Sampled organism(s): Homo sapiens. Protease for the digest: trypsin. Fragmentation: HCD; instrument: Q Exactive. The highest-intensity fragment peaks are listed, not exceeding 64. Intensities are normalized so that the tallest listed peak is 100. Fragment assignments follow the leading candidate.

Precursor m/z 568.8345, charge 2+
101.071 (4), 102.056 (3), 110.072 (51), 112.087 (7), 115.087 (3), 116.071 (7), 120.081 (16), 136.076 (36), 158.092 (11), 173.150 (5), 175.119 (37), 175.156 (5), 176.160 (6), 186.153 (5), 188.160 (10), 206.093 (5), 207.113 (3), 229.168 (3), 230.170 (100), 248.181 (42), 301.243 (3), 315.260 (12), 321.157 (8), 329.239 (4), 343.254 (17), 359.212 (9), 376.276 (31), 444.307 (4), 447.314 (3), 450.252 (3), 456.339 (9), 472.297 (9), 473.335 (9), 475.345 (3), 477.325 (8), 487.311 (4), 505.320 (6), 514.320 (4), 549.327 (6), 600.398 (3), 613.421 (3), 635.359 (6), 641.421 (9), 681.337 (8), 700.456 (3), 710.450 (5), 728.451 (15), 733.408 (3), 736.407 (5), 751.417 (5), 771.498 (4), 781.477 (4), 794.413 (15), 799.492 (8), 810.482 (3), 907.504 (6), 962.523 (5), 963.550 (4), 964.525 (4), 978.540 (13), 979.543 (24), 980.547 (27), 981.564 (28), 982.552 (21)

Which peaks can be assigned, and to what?
230.170: cleaved tag | 175.119: y1+ | 136.076: immonium Y | 343.254: b1+ | 794.413: y7+ | 728.451: b5+ | 315.260: a1+ | 158.092: y1-NH3+ | 641.421: b4+ | 456.339: b2+ | 321.157: y2-NH3+ | 799.492: b6+ | 681.337: y6+ | 112.087: immonium R-NH3 | 781.477: b6-H2O+ | 771.498: a6+ | 700.456: a5+ | 613.421: a4+

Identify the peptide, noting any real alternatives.
[+229.1629]-LLNASAYR (prob. 0.99)

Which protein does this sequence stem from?
ARF GTPase-activating protein GIT1 (GIT1, Q9Y2X7), residues 704 to 711.

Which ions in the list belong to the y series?
y1, y6 and y7.

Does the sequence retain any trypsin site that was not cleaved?
None present.

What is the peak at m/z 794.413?
The ion y7+ accounts for m/z 794.413: the last 7 residues (LNASAYR), charge 1+.